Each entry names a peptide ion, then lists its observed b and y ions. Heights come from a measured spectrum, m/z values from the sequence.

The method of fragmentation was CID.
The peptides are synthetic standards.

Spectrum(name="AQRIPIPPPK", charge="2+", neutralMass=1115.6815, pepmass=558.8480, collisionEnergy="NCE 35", mz_values=np.array([970.583, 917.593, 873.531, 776.478, 761.492, 679.425, 648.408, 566.341, 523.329, 485.795, 469.288, 459.300, 438.271, 437.269, 388.742, 381.250, 356.204, 341.218, 340.216, 283.674, 276.181, 244.166, 200.103]), intensity_values=np.array([123, 110, 229, 1478, 250, 10000, 379, 215, 345, 607, 407, 204, 6914, 1565, 860, 320, 275, 1866, 54, 87, 67, 588, 47]), annotation=["b9", "y8", "b8", "b7", "y7", "b6", "y6", "b5", "y9++", "b9++", "b4", "y8++", "y4", "b8++", "b7++", "y7++", "b3", "y3", "b6++", "b5++", "y5++", "y2", "b2"])

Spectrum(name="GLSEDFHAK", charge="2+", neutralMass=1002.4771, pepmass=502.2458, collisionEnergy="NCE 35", mz_values=np.array([946.463, 857.379, 833.379, 786.342, 746.347, 649.283, 617.304, 502.277, 502.214, 473.735, 429.193, 417.193, 387.187, 373.677, 355.209, 309.156, 258.145, 218.150, 171.113, 147.113]), intensity_values=np.array([2, 829, 10000, 1227, 2474, 160, 2832, 1, 1, 842, 29, 8892, 117, 139, 662, 28, 740, 812, 1279, 80]), annotation=["y8", "b8", "y7", "b7", "y6", "b6", "y5", "y4", "b5", "y8++", "b8++", "y7++", "b4", "y6++", "y3", "y5++", "b3", "y2", "b2", "y1"])

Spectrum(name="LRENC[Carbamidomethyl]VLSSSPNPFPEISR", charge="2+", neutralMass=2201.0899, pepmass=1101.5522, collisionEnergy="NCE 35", mz_values=np.array([1940.953, 1932.912, 1827.869, 1803.869, 1698.827, 1689.827, 1601.774, 1529.796, 1454.706, 1430.727, 1357.653, 1317.643, 1243.610, 1230.611, 1146.557, 1143.579, 1059.525, 1056.547, 1045.010, 1014.496, 972.493, 966.960, 959.495, 914.438, 902.438, 885.461, 849.917, 845.452, 845.417, 801.391, 772.377, 765.402, 748.399, 679.330, 673.309, 659.325, 622.309, 601.330, 573.782, 572.293, 530.266, 513.278, 504.278, 399.235, 375.235]), intensity_values=np.array([231, 1099, 2375, 1089, 118, 678, 3633, 1300, 312, 3308, 4414, 4648, 285, 2415, 1727, 2615, 1261, 10000, 538, 246, 842, 48, 590, 122, 228, 1820, 58, 4412, 4412, 77, 678, 37, 446, 133, 379, 131, 98, 2771, 76, 94, 132, 511, 271, 339, 1187]), annotation=["b17", "y17", "b16", "y16", "b15", "y15", "b14", "y14", "b13", "y13", "b12", "y12", "b11", "y11", "b10", "y10", "b9", "y9", "y18++", "b18++", "b8", "y17++", "y8", "b16++", "y16++", "b7", "b15++", "y7", "y15++", "b14++", "b6", "y14++", "y6", "b12++", "b5", "y12++", "b11++", "y5", "b10++", "y10++", "b9++", "b4", "y4", "b3", "y3"])

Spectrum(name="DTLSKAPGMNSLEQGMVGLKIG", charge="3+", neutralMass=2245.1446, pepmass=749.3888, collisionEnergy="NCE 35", mz_values=np.array([1929.941, 1816.857, 1759.835, 1660.767, 1533.776, 1529.726, 1472.705, 1345.714, 1344.646, 1231.672, 1215.604, 1144.639, 1102.520, 1086.064, 1031.555, 1029.522, 1015.542, 1015.488, 965.474, 959.000, 915.484, 908.932, 902.513, 901.445, 880.421, 851.437, 830.887, 815.918, 774.454, 770.404, 767.392, 765.367, 738.881, 736.856, 717.433, 713.383, 673.361, 672.827, 616.339, 616.330, 608.306, 586.392, 551.763, 545.293, 516.281, 508.247, 487.324, 451.226, 430.302, 417.198, 359.220, 357.195, 330.166, 317.218, 244.166, 217.082]), intensity_values=np.array([3, 7, 40, 13, 11, 7, 15, 39, 48, 15, 135, 126, 72, 64, 564, 10000, 173, 173, 9937, 202, 132, 626, 201, 298, 1649, 131, 430, 257, 274, 65, 99, 172, 76, 316, 373, 320, 452, 243, 345, 345, 305, 483, 148, 176, 78, 85, 486, 88, 75, 103, 24, 46, 46, 1149, 35, 24]), annotation=["b19", "b18", "b17", "b16", "y15", "b15", "b14", "y13", "b13", "y12", "b12", "y11", "b11", "b21++", "y10", "b20++", "y20++", "b10", "b19++", "y19++", "y18++", "b18++", "y9", "b9", "b17++", "y17++", "b16++", "y16++", "y8", "b8", "y15++", "b15++", "y14++", "b14++", "y7", "b7", "y13++", "b13++", "y12++", "b6", "b12++", "y6", "b11++", "b5", "y10++", "b10++", "y5", "b9++", "y4", "b4", "y7++", "b7++", "b3", "y3", "y5++", "b2"])

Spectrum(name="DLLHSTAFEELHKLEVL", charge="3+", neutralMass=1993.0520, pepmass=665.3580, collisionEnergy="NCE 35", mz_values=np.array([1521.770, 1515.805, 1428.773, 1393.675, 1327.726, 1256.688, 1256.616, 1143.532, 1109.620, 1014.489, 980.578, 931.986, 885.446, 883.478, 882.452, 851.535, 826.936, 817.930, 761.388, 758.406, 738.451, 738.378, 714.890, 697.341, 667.341, 628.848, 628.812, 601.392, 572.269, 566.293, 555.314, 490.792, 479.261, 473.297, 443.227, 426.271, 369.729, 369.693, 342.202, 334.174, 301.200, 283.650, 240.134, 231.170, 229.118]), intensity_values=np.array([32, 27, 71, 141, 36, 784, 784, 1684, 260, 1340, 463, 6729, 2106, 5370, 8785, 1115, 10000, 3097, 2771, 6242, 5060, 5060, 747, 2052, 108, 1667, 1667, 2673, 1996, 938, 711, 583, 1515, 317, 644, 1179, 1024, 1024, 687, 82, 101, 72, 68, 677, 1058]), annotation=["b13", "y13", "y12", "b12", "y11", "y10", "b11", "b10", "y9", "b9", "y8", "b16++", "b8", "y15++", "b15++", "y7", "y14++", "b14++", "b13++", "y13++", "y6", "b7", "y12++", "b12++", "b6", "y10++", "b11++", "y5", "b10++", "b5", "y9++", "y8++", "b4", "y4", "b8++", "y7++", "y6++", "b7++", "b3", "b6++", "y5++", "b5++", "b4++", "y2", "b2"])

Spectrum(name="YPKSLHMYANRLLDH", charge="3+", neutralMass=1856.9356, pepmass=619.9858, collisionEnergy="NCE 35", mz_values=np.array([1469.732, 1382.700, 1269.616, 1205.577, 1132.557, 1091.534, 1020.497, 1001.516, 857.434, 851.940, 847.943, 838.453, 799.417, 794.427, 767.416, 737.885, 735.370, 726.393, 691.854, 681.343, 653.373, 635.311, 603.292, 589.334, 566.782, 546.271, 510.752, 501.262, 497.272, 476.250, 429.221, 419.730, 389.218, 384.212, 384.188, 363.700, 327.190, 295.171, 271.104, 261.123, 249.140, 195.113]), intensity_values=np.array([7, 14, 20, 12, 211, 45, 80, 665, 341, 10000, 2157, 887, 3638, 2098, 430, 646, 4675, 1553, 1027, 417, 210, 953, 893, 762, 1794, 556, 422, 260, 404, 254, 680, 96, 1783, 313, 313, 374, 149, 129, 389, 302, 80, 73]), annotation=["y12", "y11", "y10", "b10", "y9", "b9", "b8", "y8", "b7", "b14++", "y14++", "y7", "y13++", "b13++", "y6", "b12++", "y12++", "b6", "y11++", "b11++", "y5", "y10++", "b10++", "b5", "y9++", "b9++", "b8++", "y8++", "y4", "b4", "b7++", "y7++", "b3", "y6++", "y3", "b6++", "y5++", "b5++", "y2", "b2", "y4++", "b3++"])

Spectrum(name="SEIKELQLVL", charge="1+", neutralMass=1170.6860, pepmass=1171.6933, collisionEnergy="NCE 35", mz_values=np.array([1040.599, 955.619, 941.530, 842.535, 828.446, 714.440, 700.388, 587.304, 585.397, 472.313, 458.261, 330.166]), intensity_values=np.array([10000, 607, 3406, 286, 1133, 16, 1078, 555, 26, 20, 156, 26]), annotation=["b9", "y8", "b8", "y7", "b7", "y6", "b6", "b5", "y5", "y4", "b4", "b3"])

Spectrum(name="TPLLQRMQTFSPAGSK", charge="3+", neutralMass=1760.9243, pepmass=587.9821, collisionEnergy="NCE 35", mz_values=np.array([1303.683, 1216.651, 1069.582, 1053.503, 968.535, 922.463, 840.476, 830.946, 808.417, 794.404, 782.419, 764.901, 736.390, 725.877, 709.436, 700.871, 693.357, 669.335, 652.345, 608.829, 605.306, 553.334, 546.288, 535.295, 527.255, 484.771, 459.256, 425.276, 420.742, 362.203, 355.221, 347.182, 312.192, 291.166, 273.648, 234.145, 230.132, 199.108]), intensity_values=np.array([60, 107, 169, 357, 173, 521, 266, 1785, 1565, 1914, 10000, 2174, 726, 9941, 351, 320, 2756, 8042, 483, 497, 2079, 986, 6934, 1385, 1410, 1595, 745, 1026, 532, 174, 813, 440, 1158, 146, 109, 267, 437, 600]), annotation=["b11", "b10", "b9", "y10", "b8", "y9", "b7", "y15++", "b15++", "y8", "y14++", "b14++", "b13++", "y13++", "b6", "b12++", "y7", "y12++", "b11++", "b10++", "y11++", "b5", "y6", "b9++", "y10++", "b8++", "y5", "b4", "b7++", "y4", "b6++", "y7++", "b3", "y3", "y6++", "y2", "y5++", "b2"])

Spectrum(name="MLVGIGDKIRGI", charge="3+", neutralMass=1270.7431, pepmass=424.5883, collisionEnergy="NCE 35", mz_values=np.array([928.557, 814.449, 758.452, 686.354, 586.404, 571.327, 570.859, 570.832, 542.321, 514.317, 514.306, 464.782, 458.309, 436.272, 407.728, 401.222, 379.730, 351.219, 345.224, 344.200, 293.705, 245.132, 229.658, 189.123, 173.116, 132.102]), intensity_values=np.array([8, 3, 25, 20, 27, 2573, 4150, 4150, 9, 10000, 10000, 1969, 45, 88, 14, 63, 142, 4, 86, 230, 152, 1633, 2, 1, 50, 14]), annotation=["y9", "b8", "y7", "b7", "y5", "b6", "y11++", "b11++", "b10++", "y10++", "b5", "y9++", "y4", "y8++", "b8++", "b4", "y7++", "y6++", "y3", "b3", "y5++", "b2", "y4++", "y2", "y3++", "y1"])

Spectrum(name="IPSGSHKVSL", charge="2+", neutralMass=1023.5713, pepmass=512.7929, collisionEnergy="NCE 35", mz_values=np.array([911.495, 893.484, 814.442, 806.452, 727.410, 707.383, 670.388, 583.356, 579.289, 456.251, 447.246, 446.297, 442.230, 407.725, 403.730, 364.208, 355.198, 354.195, 335.698, 318.202, 298.176, 292.182, 290.148, 219.134, 211.144]), intensity_values=np.array([416, 113, 1129, 662, 360, 454, 117, 192, 204, 10000, 2505, 280, 81, 1407, 1192, 50, 77, 180, 33, 131, 193, 14, 20, 687, 323]), annotation=["y9", "b9", "y8", "b8", "y7", "b7", "y6", "y5", "b6", "y9++", "b9++", "y4", "b5", "y8++", "b8++", "y7++", "b4", "b7++", "y6++", "y3", "b3", "y5++", "b6++", "y2", "b2"])

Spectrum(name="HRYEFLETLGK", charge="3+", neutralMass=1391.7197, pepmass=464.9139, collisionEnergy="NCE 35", mz_values=np.array([1099.567, 1076.516, 975.468, 936.504, 846.426, 807.461, 733.342, 660.393, 628.338, 623.814, 595.304, 586.273, 550.287, 547.309, 538.762, 488.238, 457.231, 423.716, 418.266, 404.234, 367.174, 330.700, 317.218, 294.167, 293.640, 274.158, 229.119, 204.134, 159.113, 147.587, 147.113]), intensity_values=np.array([181, 442, 483, 153, 1129, 2246, 4009, 4407, 2092, 3425, 1387, 5713, 440, 10000, 7661, 5317, 3442, 7339, 6201, 533, 7666, 570, 1039, 7446, 7446, 56, 801, 2871, 100, 1752, 1752]), annotation=["y9", "b8", "b7", "y8", "b6", "y7", "b5", "y6", "y10++", "b10++", "b9++", "b4", "y9++", "y5", "b8++", "b7++", "b3", "b6++", "y4", "y7++", "b5++", "y6++", "y3", "b2", "b4++", "y5++", "b3++", "y2", "y3++", "b2++", "y1"])

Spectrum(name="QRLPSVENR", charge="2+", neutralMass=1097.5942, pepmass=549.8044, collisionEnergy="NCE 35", mz_values=np.array([970.543, 924.490, 814.442, 810.447, 701.358, 681.404, 604.305, 582.336, 517.273, 495.304, 485.775, 462.749, 418.204, 407.725, 398.251, 351.182, 341.206, 291.672, 289.162, 285.167, 259.140, 248.156, 175.119]), intensity_values=np.array([189, 1302, 4392, 10000, 4626, 1244, 519, 388, 2308, 34, 1460, 465, 705, 215, 957, 886, 148, 41, 8491, 1792, 91, 34, 1201]), annotation=["y8", "b8", "y7", "b7", "y6", "b6", "y5", "b5", "y4", "b4", "y8++", "b8++", "y3", "y7++", "b3", "y6++", "b6++", "b5++", "y2", "b2", "y4++", "b4++", "y1"])

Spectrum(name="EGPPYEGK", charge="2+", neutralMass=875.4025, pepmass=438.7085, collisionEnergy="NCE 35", mz_values=np.array([747.367, 730.304, 690.346, 673.283, 593.293, 544.240, 496.240, 381.177, 374.187, 345.676, 333.177, 297.150, 284.124, 204.134, 187.071, 147.113]), intensity_values=np.array([15, 108, 776, 308, 4468, 118, 9624, 347, 93, 10000, 5596, 32, 70, 6255, 270, 306]), annotation=["y7", "b7", "y6", "b6", "y5", "b5", "y4", "b4", "y7++", "y6++", "y3", "y5++", "b3", "y2", "b2", "y1"])